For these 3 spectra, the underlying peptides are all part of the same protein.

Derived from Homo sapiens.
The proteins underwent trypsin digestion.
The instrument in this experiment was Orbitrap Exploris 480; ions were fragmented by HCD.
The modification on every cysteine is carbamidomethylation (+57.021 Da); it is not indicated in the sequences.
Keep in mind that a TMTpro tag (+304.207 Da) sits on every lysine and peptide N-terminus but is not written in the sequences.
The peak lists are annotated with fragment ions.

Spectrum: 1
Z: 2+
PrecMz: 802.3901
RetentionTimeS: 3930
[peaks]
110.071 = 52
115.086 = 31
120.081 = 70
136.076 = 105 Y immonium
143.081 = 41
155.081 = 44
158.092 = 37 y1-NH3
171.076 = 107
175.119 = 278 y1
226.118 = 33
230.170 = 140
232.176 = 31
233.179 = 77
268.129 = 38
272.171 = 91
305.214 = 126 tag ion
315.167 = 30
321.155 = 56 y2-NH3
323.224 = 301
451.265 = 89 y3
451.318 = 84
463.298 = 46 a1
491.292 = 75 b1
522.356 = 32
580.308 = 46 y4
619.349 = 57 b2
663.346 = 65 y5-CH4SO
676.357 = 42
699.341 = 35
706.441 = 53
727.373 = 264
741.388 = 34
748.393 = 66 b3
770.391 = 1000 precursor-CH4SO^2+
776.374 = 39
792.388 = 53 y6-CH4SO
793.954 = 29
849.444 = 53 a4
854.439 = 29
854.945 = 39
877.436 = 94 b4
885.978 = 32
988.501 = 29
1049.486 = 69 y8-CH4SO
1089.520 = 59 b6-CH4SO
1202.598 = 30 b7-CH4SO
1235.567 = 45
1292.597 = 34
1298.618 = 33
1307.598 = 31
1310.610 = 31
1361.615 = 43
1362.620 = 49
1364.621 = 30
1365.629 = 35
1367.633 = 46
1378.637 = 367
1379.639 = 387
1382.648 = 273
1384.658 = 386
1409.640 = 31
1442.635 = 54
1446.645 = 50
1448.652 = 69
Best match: WQEEM(+15.99)ELYR - high

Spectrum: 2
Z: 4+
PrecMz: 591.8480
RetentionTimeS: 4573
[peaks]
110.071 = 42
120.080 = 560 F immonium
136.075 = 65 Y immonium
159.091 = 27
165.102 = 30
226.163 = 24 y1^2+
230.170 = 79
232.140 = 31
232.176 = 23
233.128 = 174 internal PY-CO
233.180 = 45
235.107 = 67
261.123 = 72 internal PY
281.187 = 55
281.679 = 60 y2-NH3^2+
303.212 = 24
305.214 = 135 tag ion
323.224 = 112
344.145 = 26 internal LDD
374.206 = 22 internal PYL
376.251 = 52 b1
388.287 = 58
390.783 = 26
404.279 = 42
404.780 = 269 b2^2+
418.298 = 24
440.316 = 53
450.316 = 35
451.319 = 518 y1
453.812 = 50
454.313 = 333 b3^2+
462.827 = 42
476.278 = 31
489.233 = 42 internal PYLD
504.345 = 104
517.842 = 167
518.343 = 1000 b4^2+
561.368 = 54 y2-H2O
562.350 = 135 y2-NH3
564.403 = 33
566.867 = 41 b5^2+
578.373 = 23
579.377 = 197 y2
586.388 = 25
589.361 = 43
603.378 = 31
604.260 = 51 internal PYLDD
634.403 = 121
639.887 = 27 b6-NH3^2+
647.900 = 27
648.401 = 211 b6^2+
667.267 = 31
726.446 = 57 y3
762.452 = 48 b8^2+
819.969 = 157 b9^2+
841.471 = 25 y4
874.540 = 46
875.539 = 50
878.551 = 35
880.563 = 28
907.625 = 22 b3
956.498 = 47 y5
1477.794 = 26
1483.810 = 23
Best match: AKVQPYLDDFQK - high

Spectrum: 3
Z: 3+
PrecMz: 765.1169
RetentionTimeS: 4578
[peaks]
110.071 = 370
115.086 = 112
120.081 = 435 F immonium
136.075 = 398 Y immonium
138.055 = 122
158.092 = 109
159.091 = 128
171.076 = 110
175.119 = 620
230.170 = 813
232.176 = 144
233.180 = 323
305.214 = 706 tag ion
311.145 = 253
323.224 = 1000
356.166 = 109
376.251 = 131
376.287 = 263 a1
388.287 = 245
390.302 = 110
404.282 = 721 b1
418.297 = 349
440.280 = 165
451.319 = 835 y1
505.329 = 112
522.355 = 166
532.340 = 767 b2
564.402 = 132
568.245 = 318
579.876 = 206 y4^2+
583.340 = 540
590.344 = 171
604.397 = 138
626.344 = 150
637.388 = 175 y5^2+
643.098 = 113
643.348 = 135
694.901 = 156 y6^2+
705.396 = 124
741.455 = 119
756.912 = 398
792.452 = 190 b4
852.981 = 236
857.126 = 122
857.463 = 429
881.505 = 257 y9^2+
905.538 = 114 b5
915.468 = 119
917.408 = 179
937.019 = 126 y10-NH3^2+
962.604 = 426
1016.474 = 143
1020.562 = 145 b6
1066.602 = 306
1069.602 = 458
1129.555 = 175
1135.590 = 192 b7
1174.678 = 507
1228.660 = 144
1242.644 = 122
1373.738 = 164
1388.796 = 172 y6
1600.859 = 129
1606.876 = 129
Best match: VQPYLDDFQKK - high

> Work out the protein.
Apolipoprotein A-I (APOA1, P02647).

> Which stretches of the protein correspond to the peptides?
AKVQPYLDDFQK (119-130), VQPYLDDFQKK (121-131), WQEEMELYR (132-140).

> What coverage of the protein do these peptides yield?
22 of its 267 residues (8%).